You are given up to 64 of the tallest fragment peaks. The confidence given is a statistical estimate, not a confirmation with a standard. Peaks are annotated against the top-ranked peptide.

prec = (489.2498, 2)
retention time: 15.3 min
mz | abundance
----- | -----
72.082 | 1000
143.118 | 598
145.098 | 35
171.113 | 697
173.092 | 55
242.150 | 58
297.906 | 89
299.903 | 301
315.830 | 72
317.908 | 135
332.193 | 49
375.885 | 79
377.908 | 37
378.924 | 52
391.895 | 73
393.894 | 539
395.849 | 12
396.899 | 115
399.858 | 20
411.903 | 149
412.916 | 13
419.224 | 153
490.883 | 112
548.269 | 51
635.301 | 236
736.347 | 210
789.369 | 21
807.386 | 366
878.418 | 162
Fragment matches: {"332.193": "y3", "419.224": "y4", "548.269": "y5", "635.301": "y6", "736.347": "y7", "807.386": "y8", "878.418": "y9", "171.113": "b2", "242.150": "b3", "789.369": "y8-H2O", "143.118": "a2", "145.098": "int. AT-CO", "173.092": "int. AT", "72.082": "imm(V)"}
Suggested sequence: VAATSESNAK 0.99
Modifications: none | Elemental formula: C39H68N12O17 | Calculated mass: 976.4825 Da | Precursor mass error: +2.6 ppm | Bond coverage: 7 of 9 | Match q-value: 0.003 | Residues the ladder does not order: N8-K10

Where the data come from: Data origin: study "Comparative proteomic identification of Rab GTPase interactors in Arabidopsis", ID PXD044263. Species: Arabidopsis thaliana. Cleaved with trypsin. Measurements were performed with Q Exactive as the instrument.